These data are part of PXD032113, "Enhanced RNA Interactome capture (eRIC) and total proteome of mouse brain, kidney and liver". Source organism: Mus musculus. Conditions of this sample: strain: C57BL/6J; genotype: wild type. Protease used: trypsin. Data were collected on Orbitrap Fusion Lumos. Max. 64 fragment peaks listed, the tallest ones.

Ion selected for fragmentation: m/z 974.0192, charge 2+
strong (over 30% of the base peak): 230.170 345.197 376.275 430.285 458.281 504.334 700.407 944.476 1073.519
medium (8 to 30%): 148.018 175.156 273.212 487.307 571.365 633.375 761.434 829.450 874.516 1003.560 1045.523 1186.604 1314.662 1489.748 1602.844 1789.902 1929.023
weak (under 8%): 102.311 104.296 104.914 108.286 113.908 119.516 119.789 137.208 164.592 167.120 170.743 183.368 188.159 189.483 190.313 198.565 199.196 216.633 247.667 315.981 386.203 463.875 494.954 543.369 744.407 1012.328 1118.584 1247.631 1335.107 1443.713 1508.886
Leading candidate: (+229.16)-DLLEEDELQEQK(+229.16), almost certain
Modifications: a TMT 6/10/11-plex tag on the N-terminus and a TMT 6/10/11-plex tag on K12
Calculated mass: 1946.0250 Da
Precursor error: -0.6 ppm
Intensity explained: 78%
Protein: Tyrosine-protein phosphatase non-receptor type 23 (Ptpn23, Q6PB44)
Assignments: 345.197 is b(1), 230.170 is tag ion, 458.281 is b(2), 944.476 is b(6), 1073.519 is b(7), 376.275 is y(1), 700.407 is b(4), 430.285 is a(2), 504.334 is y(2), 571.365 is b(3), 761.434 is y(4), 633.375 is y(3), 1186.604 is b(8), 829.450 is b(5), 874.516 is y(5), 1003.560 is y(6), 1314.662 is b(9), 1489.748 is y(10), 1602.844 is y(11), 487.307 is y(2)-NH3, 1045.523 is a(7), 1247.631 is y(8), 1118.584 is y(7), 543.369 is a(3), 1443.713 is b(10), 744.407 is y(4)-NH3